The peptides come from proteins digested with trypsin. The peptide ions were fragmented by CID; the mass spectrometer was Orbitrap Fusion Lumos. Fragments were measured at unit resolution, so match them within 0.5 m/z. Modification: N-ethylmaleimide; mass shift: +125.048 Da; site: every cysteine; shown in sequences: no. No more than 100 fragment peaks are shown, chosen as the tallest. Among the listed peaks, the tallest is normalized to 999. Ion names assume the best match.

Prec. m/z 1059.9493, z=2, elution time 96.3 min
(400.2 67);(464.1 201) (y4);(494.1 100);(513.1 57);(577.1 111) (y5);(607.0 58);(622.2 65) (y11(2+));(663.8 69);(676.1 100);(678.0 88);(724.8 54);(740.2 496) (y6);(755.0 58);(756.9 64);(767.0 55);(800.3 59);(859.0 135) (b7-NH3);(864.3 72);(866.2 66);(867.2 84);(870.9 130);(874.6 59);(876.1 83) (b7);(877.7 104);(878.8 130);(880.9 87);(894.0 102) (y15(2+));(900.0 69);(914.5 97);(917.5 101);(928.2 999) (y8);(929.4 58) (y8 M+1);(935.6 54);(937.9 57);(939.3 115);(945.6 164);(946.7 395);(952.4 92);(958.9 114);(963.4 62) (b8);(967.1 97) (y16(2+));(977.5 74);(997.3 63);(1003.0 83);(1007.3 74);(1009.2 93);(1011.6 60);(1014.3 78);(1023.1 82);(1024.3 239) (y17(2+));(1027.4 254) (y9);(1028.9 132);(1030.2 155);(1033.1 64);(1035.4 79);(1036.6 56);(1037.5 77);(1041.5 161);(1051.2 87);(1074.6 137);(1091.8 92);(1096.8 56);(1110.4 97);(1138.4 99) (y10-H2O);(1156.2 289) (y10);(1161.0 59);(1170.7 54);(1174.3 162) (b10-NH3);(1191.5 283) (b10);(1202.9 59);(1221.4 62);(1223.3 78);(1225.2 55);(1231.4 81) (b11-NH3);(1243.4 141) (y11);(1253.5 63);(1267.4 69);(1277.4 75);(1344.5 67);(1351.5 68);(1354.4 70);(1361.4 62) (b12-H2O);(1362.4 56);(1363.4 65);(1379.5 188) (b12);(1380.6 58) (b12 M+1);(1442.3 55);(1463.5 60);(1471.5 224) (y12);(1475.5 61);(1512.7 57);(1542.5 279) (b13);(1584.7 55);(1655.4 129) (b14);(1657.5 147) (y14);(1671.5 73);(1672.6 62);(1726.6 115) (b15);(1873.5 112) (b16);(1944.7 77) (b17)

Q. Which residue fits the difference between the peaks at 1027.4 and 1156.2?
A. Here the gap is 128.8, a match for glutamate (E) with its residue mass of 129.0.

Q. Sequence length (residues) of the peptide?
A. Residue count: 18.

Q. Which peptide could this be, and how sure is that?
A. ANFEGECSEVGMYLAM(+15.99)AR
Reliability: 0.99
Also possible: n/a

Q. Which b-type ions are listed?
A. b7, b8, b10, b12, b13, b14, b15, b16 and b17.

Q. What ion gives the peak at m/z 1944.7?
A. The peak at m/z 1944.7 is assigned to b17, which represents the first 17 residues (ANFEGECSEVGMYLAMA), charge 1+.

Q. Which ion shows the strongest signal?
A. The peak at m/z 928.2 is the ion y8, which here means the last 8 residues (GMYLAMAR), charge 1+.

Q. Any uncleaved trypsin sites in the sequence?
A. No site was missed.